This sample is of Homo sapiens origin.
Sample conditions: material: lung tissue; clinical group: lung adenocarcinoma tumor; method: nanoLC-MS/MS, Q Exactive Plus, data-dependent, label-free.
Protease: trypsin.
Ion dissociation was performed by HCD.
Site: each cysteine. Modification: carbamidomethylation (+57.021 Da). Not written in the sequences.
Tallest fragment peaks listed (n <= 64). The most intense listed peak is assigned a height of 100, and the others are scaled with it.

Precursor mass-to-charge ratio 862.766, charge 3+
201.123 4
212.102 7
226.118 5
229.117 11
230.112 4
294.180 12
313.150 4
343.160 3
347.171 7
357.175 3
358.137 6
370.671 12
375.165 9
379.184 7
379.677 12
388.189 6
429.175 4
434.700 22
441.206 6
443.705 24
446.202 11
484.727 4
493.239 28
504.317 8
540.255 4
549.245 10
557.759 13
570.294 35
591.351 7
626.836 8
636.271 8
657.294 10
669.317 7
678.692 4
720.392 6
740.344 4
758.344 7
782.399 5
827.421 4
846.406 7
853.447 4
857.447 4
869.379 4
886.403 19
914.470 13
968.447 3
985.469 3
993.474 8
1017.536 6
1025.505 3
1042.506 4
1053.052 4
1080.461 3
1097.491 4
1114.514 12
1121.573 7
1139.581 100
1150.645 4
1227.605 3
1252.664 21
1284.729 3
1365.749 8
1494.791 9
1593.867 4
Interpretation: [+43.0058]-M[+15.9949]QYAPNTQVEILPQGHESPIFK
P(correct): 90%
Mods: carbamylation on the N-terminus and oxidation on M1 | Calculated monoisotopic mass: 2585.2584 Da | Intensity explained: 53% | Species: Homo sapiens | Precursor neutral mass: 2585.276 Da | Order not shown by the fragments: M1-Y3, P5-Q8, P13-Q14, P19-I20, F21-K22
Peak assignments:
  201.123 int(VE-CO)
  212.102 int(PN)
  226.118 int(PQ)
  229.117 int(VE)
  230.112 int(TQ)
  294.180 y2+
  313.150 int(PNT)
  357.175 int(QVE)
  441.206 int(PNTQ)
  446.202 int(YAPN)
  504.317 y4+
  570.294 y10++
  591.351 y5+
  626.836 y11++
  636.271 int(PQGHES)
  669.317 int(PNTQVE)
  720.392 y6+
  857.447 y7+
  914.470 y8+
  1017.536 y18++
  1025.505 y9-NH3+
  1053.052 y19++
  1121.573 y10-H2O+
  1139.581 y10+
  1252.664 y11+
  1365.749 y12+
  1494.791 y13+
  1593.867 y14+